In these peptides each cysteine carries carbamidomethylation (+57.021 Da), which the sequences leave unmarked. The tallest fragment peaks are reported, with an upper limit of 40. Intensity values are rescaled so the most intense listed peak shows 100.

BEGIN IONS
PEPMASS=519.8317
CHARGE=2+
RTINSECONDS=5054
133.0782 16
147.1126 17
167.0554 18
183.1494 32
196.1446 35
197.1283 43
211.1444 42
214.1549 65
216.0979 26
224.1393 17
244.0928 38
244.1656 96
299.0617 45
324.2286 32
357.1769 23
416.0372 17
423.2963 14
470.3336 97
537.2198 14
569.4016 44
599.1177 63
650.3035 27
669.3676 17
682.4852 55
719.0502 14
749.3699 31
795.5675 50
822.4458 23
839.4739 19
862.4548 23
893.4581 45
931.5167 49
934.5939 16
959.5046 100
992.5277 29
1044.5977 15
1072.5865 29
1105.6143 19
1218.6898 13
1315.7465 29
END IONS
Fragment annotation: y1 +K at 147.1126; y4 +PLI at 470.3336; y5 +V at 569.4016; y6 +I at 682.4852; y7 +L at 795.5675; b2 +NE at 244.0928; b3 +L at 357.1769; a2 at 216.0979; PLI internal at 324.2286; LIVP internal at 423.2963
Sequence: NELIVPLIK, 0.99
Elemental formula: C49H87N11O13 | Precursor error: +0.4 ppm | Matched intensity: 28% | Bond coverage: 5 of 8
Likely interfering peptide: QIPIIVHDFHIPK, charge 3, m/z 519.64; its peaks: y2 at 244.1656; y7 at 893.4581; y8 at 992.5277; y9 at 1105.6143; y11 at 1315.7465

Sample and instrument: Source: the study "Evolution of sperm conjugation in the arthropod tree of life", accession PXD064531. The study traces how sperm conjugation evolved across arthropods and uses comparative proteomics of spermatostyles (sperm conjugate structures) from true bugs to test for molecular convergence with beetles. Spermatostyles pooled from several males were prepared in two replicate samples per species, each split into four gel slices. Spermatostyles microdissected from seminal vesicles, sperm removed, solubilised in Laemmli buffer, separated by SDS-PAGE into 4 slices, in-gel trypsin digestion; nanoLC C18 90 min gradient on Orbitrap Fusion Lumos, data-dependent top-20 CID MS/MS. The protein sample was treated with trypsin for digestion. Spectrometer: Orbitrap Fusion Lumos.